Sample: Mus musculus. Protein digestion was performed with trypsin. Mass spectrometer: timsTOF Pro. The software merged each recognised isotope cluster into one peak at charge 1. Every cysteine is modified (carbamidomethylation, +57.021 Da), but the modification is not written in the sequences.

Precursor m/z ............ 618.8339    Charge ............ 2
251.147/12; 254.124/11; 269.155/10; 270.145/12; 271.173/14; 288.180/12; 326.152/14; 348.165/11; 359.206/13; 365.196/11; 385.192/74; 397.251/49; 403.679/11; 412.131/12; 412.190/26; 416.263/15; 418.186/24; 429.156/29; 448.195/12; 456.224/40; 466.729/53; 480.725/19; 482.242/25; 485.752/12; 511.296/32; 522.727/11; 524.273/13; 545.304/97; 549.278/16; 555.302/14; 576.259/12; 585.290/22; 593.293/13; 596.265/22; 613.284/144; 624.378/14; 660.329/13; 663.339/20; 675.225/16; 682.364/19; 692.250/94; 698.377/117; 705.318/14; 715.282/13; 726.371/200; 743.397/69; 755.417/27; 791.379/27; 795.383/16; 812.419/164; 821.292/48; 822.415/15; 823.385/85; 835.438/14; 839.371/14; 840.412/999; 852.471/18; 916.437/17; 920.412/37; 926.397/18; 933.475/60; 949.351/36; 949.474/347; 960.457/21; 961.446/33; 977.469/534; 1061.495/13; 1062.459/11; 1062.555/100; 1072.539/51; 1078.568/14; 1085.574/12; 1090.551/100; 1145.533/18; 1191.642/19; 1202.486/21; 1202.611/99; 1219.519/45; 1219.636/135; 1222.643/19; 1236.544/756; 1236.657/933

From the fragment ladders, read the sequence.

The precursor is at m/z 618.8339, its charge is 2+, and its neutral mass is 1235.653 Da.

From a start of water plus a proton (19.018), the y ions read from the C-terminal end:
y(n) 397.251: +378.233 = a stretch of undetermined residues
y(n) 511.296: +114.045 = N
y(n) 624.378: +113.082 = L/I
y(n) 755.417: +131.039 = M
y(n) 852.471: +97.054 = P
Remainder from the last y ion to MH+: 384.19 = a stretch of undetermined residues

b ions read from the N-terminal end; the starting point is a proton (1.007):
b(n) 385.192: +384.185 = a stretch of undetermined residues
b(n) 482.242: +97.050 = P
b(n) 613.284: +131.042 = M
b(n) 726.371: +113.087 = L/I
b(n) 840.412: +114.041 = N
b(n) 977.469: +137.057 = H
b(n) 1090.551: +113.082 = L/I
Whole peptide (MH+, less water) minus the last b ion: 128.10 = K

These singly charged ions give only part of the sequence: (384.185 Da)PMLNHLK. Read L as L or I.

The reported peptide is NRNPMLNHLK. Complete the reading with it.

NRN weighs 384.187, for the gap of 384.185.
Calculated mass 1235.656 Da; observed 1235.653 Da.

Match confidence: very strong, 99%
Peak assignments: int(HL) 251.147, b2-NH3 254.124, b3 385.192, y3 397.251, b7-NH3++ 412.190, int(NPML) 456.224, b8-NH3++ 480.725, b4 482.242, y4 511.296, a5 585.290, b5-NH3 596.265, b5 613.284, y5 624.378, a6 698.377, b6 726.371, y6 755.417, a7 812.419, b7-NH3 823.385, y7-NH3 835.438, b7 840.412, y7 852.471, y8-NH3 949.474, b8 977.469, a9 1062.555, b9-H2O 1072.539, b9 1090.551, precursor 1236.657